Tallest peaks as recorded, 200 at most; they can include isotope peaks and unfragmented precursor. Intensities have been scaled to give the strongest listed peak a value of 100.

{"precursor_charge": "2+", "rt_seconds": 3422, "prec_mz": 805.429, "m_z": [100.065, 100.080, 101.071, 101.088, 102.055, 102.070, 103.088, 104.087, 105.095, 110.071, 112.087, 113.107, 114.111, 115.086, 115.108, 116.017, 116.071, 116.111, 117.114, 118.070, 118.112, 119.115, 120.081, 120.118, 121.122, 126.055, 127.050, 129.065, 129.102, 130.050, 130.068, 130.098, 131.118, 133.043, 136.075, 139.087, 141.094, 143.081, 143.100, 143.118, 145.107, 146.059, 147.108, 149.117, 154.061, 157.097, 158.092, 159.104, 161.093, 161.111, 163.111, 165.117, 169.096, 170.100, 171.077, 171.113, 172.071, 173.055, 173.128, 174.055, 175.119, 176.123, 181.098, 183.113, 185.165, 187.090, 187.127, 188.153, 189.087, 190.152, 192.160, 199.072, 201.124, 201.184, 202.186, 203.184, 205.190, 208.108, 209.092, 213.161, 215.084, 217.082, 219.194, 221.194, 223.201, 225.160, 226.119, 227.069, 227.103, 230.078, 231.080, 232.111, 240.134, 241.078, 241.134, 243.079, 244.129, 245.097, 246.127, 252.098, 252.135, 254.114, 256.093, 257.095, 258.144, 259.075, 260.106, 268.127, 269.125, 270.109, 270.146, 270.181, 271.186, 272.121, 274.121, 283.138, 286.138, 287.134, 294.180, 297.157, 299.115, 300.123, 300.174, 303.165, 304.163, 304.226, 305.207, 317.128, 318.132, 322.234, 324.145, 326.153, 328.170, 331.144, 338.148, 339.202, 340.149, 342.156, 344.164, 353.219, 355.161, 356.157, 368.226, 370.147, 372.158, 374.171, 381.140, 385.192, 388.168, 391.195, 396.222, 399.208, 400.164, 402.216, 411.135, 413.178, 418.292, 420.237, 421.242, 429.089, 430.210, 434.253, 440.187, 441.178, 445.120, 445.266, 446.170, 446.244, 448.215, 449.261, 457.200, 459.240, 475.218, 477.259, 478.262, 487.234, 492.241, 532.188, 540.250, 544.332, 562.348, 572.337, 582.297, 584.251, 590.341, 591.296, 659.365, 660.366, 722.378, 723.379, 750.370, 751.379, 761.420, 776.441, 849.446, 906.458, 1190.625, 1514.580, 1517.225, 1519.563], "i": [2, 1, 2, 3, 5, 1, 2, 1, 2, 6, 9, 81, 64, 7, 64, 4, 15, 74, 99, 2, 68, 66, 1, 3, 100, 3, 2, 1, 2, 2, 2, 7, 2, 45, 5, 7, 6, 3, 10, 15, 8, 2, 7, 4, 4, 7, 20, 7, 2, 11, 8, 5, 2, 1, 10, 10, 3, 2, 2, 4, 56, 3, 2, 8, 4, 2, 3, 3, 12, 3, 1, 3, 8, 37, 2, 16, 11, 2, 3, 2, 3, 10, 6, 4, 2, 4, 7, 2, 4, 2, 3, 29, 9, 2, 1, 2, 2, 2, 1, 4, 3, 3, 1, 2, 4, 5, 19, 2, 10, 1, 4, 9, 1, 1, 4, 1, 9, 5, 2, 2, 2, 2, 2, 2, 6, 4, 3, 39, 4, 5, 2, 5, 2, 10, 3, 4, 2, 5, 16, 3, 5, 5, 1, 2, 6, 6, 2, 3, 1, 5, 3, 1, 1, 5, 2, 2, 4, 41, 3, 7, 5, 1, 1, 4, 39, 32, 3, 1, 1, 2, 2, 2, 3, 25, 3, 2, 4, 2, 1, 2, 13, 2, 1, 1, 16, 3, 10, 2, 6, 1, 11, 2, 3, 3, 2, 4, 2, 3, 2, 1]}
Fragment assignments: y1 +R at 175.119, y2 +E at 304.163, y3 +S at 391.195, y4 +T at 492.241, y5 +V at 591.296, y7 +GI at 761.420, y11 at 1190.625, b1 +(+304.21)-D at 420.237, b2 +G at 477.259, b3 +L at 590.341, b4 +C(+57.02) at 750.370, b5 +V at 849.446, b6 +G at 906.458, y1-NH3 at 158.092, y2-NH3 at 287.134, y3-NH3 at 374.171, y4-NH3 at 475.218, b2-H2O at 459.240, b3-H2O at 572.337, a2 at 449.261, a3 at 562.348, a4 at 722.378, int. VGI at 270.181, int. TSE-H2O at 300.123, int. C(+57.02)VG at 317.128, int. TSE at 318.132, int. GLC(+57.02) at 331.144, int. GLC(+57.02)V at 430.210, imm. E at 102.055, imm. R-NH3 at 112.087, imm. C(cam) at 133.043, tag ion at 305.207, tag reporter at 113.107, tag reporter at 114.111, tag reporter at 115.108, tag reporter at 116.111, tag reporter at 117.114, tag reporter at 118.112, tag reporter at 119.115, tag reporter at 120.118, tag reporter at 121.122, y1 isotope at 176.123, int. VGI isotope at 271.186, b1 isotope at 421.242, b2 isotope at 478.262, a4 isotope at 723.379, b4 isotope at 751.379
Hits:
1. (+304.21)-DGLC(+57.02)VGIVTSER (confidence 99%)
Mods: an iTRAQ 8-plex tag on the N-terminus and carbamidomethylation on C4
Formula: C60[13C]7H116N19[15N]O23S
Monoisotopic mass: 1608.8448 Da
Intensity explained: 58%
Bond coverage: 11 of 11
Order not fixed by the main ion series: none

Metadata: The material is from Rattus rattus. Recorded for this sample: material: INS-1E insulinoma cells; strain: INS-1E. The proteins were cleaved with trypsin. The mass spectrometer used was LTQ Orbitrap Velos, with HCD as the fragmentation method.